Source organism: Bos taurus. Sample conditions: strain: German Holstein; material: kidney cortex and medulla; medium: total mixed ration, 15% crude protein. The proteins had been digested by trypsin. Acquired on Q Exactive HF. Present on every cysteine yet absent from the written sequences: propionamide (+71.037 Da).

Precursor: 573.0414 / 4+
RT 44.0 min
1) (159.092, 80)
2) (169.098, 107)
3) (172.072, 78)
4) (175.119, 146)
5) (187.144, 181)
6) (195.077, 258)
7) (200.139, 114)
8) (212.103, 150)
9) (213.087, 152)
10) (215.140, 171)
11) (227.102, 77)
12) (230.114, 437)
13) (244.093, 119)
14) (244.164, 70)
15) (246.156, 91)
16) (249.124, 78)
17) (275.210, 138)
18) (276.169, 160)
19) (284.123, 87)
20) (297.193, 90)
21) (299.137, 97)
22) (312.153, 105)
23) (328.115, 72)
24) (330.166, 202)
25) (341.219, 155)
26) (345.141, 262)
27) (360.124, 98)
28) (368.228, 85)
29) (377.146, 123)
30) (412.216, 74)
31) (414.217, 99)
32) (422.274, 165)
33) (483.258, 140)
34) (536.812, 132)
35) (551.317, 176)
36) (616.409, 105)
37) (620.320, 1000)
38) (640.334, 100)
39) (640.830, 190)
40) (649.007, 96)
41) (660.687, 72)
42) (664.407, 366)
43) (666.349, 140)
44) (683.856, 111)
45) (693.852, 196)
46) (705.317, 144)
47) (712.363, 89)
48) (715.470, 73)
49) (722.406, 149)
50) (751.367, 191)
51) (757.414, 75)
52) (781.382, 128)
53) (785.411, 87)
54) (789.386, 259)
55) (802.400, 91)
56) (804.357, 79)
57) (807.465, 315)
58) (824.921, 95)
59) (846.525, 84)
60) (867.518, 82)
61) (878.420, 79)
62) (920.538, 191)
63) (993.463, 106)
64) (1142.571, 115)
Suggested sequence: TQDPAKAPNSPDM(ox)LE(me)IEFKK, 90%
Chemical formula: C100H161N25O34S; Intensity explained: 41%; Bond coverage: 12 of 19; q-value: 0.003; Protein: Argininosuccinate synthase (ASS1, P14568); Measured neutral mass: 2288.136 Da
Ions assigned: b2+ (230.114); y5+ (664.407); y6+ (807.465); b3+ (345.141); y13++ (789.386); y7+ (920.538); y4+ (551.317); y3+ (422.274); b2-NH3+ (213.087); b2-H2O+ (212.103); y2+ (275.210); y11++ (683.856); b10-NH3+ (993.463); y10++ (640.334); int PDM(ox) (360.124); int PNS (299.137); y17+++ (649.007); y14++ (824.921); int PAK (297.193); b7+ (712.363); int DPA (284.123); int PAKA (368.228); b15-H2O++ (804.357); int DPAK (412.216); b3-NH3+ (328.115)